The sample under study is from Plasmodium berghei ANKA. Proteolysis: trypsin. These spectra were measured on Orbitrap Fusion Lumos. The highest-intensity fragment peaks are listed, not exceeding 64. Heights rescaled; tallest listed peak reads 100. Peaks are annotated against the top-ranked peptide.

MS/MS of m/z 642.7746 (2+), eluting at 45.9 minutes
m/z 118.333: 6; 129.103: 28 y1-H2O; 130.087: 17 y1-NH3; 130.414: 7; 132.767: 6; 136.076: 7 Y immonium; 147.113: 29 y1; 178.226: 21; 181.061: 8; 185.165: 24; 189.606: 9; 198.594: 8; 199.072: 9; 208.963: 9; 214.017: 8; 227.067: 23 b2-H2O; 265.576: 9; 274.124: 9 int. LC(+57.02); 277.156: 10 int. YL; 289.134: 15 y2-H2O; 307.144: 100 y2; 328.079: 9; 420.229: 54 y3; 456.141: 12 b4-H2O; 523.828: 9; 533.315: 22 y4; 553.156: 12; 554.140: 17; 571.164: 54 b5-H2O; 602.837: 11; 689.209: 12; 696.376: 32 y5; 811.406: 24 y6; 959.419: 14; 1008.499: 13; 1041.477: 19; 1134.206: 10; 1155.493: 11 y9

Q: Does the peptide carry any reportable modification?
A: Yes, specifically carbamidomethylation on C9.

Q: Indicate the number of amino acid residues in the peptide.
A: Peptide length = 10 residues.

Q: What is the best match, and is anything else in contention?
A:
* EDDNDYLLC(+57.02)K (0.99)

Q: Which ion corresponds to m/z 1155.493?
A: m/z 1155.493 is y9: the last 9 residues (DDNDYLLCK), charge 1+.

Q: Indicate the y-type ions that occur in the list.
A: y1, y2, y3, y4, y5, y6 and y9.

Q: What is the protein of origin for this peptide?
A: LCCL domain-containing protein (PBANKA_1300700, A0A509API0), residues 1268 to 1277.

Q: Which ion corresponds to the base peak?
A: The m/z 307.144 peak is y2, meaning the last 2 residues (CK), charge 1+.